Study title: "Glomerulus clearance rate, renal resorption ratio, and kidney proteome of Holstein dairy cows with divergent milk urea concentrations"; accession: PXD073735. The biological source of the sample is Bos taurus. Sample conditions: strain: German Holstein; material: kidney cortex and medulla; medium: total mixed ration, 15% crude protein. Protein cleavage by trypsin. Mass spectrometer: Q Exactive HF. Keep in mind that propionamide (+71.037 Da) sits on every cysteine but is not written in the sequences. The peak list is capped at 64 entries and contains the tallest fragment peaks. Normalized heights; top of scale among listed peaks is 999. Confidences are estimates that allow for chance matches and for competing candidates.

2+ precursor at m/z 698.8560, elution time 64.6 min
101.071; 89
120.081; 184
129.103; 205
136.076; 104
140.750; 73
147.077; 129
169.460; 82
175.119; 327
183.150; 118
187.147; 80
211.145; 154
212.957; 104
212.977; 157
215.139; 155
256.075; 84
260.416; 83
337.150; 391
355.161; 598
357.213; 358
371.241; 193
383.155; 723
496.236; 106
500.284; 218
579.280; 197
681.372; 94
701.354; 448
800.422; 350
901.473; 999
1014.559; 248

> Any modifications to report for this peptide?
Yes. To report: cyclisation to pyroglutamate on the N-terminus.

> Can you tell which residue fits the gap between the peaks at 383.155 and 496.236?
A residue mass of 113.084, that of leucine or isoleucine (L/I), matches the observed gap of 113.081.

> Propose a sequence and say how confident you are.
(pyro)-QDGVITVNSPLDR (almost certain)

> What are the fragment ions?
imm(Q) 101.071
y1 175.119
int(PL-CO) 183.150
int(PL) 211.145
int(IT) 215.139
a4 355.161
b4 383.155
b5 496.236
y4 500.284
b6-H2O 579.280
y6 701.354
y7 800.422
y8 901.473
y9 1014.559

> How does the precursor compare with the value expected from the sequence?
m/z (calc) = 698.8570; error = -1.4 ppm.

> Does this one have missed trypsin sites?
None were missed.

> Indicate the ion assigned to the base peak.
Ion: y8. m/z: 901.473. Corresponds to the last 8 residues (TVNSPLDR), charge 1+.

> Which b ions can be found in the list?
b4 and b5.